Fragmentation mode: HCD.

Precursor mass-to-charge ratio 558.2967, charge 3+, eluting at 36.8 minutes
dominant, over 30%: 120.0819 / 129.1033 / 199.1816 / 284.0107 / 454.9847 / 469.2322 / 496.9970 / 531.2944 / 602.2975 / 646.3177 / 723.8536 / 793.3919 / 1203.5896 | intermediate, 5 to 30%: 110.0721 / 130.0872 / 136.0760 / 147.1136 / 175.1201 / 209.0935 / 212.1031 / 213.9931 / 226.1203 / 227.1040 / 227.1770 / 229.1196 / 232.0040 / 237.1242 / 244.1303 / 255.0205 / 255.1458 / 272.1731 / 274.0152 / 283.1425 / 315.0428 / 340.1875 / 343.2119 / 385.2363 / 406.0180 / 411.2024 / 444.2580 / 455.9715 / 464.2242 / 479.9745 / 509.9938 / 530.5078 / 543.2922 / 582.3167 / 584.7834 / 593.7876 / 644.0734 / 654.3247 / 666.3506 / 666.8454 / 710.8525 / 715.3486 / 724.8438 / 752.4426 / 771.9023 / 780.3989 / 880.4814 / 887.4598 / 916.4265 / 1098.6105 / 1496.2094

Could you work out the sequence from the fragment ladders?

Neutral precursor mass: 1671.868 Da, from m/z 558.2967 at charge 3+.

With water plus a proton (19.018) as the starting point, the y ladder from the C-terminus reads:
y1 175.1201: +156.1023 = R
y2 272.1731: +97.0530 = P
y3 343.2119: +71.0388 = A
y4 444.2580: +101.0461 = T
y5 531.2944: +87.0364 = S
y6 646.3177: +115.0233 = D
y7 793.3919: +147.0742 = F
y? 1203.5896: +410.1977 = unidentified residues
Remaining mass between the last y ion and MH+: 469.29 = unidentified residues

In the b series, reading runs from the N-terminus and begins at a proton (1.007):
b2 227.1770: +226.1697 = maybe L/I + L/I
b? 752.4426: +525.2656 = unidentified residues
b? 880.4814: +128.0388 = Q

b 227.1770 plus y 1203.5896 differs from the neutral mass plus two protons by 243.12 = perhaps D + K, or G + W, or R + S (order unknown)
b 752.4426 plus y 1203.5896 differs from the neutral mass plus two protons by 282.15 = unidentified residues

These singly charged ions give only part of the sequence: [gap 226.1697][gap 243.12][gap 282.15]QFDSTAPR.

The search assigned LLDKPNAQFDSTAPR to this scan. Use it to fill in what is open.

LL accounts for the 226.1697 gap (calc. 226.168).
DK accounts for the 243.12 gap (calc. 243.122).
PNA accounts for the 282.15 gap (calc. 282.133).
Peptide mass: 1671.858 Da (calculated).

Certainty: confident
Interpreted peaks: 120.0819 = imm(F), 175.1201 = y1, 199.1816 = a2, 212.1031 = int(PN), 227.1770 = b2, 229.1196 = int(LD), 244.1303 = int(DK), 255.1458 = y2-NH3, 272.1731 = y2, 283.1425 = int(PNA), 343.2119 = y3, 411.2024 = int(PNAQ), 444.2580 = y4, 531.2944 = y5, 593.7876 = y11-NH3^2+, 602.2975 = y11^2+, 646.3177 = y6, 666.3506 = y12^2+, 715.3486 = y13-NH3^2+, 723.8536 = y13^2+, 752.4426 = b7, 780.3989 = y14^2+, 793.3919 = y7, 880.4814 = b8, 1203.5896 = y11